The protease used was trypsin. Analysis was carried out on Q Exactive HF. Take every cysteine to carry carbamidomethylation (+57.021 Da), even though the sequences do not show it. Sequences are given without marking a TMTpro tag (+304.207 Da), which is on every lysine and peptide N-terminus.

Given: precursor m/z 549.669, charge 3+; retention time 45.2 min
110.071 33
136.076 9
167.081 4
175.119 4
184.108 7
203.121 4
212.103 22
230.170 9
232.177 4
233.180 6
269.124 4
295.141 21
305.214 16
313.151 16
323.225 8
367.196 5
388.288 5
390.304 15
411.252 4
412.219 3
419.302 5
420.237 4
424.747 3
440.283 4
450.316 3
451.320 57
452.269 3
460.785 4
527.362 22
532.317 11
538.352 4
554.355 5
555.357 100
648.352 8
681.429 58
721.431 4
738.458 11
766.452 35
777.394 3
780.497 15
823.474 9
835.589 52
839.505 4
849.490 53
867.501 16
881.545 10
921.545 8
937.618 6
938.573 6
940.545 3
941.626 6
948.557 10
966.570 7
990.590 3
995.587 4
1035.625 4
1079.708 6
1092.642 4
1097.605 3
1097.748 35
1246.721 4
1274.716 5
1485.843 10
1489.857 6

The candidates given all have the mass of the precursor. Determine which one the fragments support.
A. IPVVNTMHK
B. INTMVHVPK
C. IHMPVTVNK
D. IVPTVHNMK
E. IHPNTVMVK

Option: E; peptide: IHPNTVMVK.

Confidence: confident, 99%
Ions assigned:
* 555.357 = b2
* 681.429 = y3
* 451.320 = y1
* 849.490 = b5-H2O
* 766.452 = b4
* 110.071 = H immonium
* 527.362 = a2
* 212.103 = PN internal
* 295.141 = PNT-H2O internal
* 313.151 = PNT internal
* 867.501 = b5
* 305.214 = cleaved tag
* 780.497 = y4
* 390.304 = a1
* 738.458 = a4
* 948.557 = b6-H2O
* 881.545 = y5
* 966.570 = b6
* 184.108 = PN-CO internal
* 938.573 = a6
* 839.505 = a5
* 995.587 = y6
* 1092.642 = y7
* 412.219 = PNTV internal
* 1097.605 = b7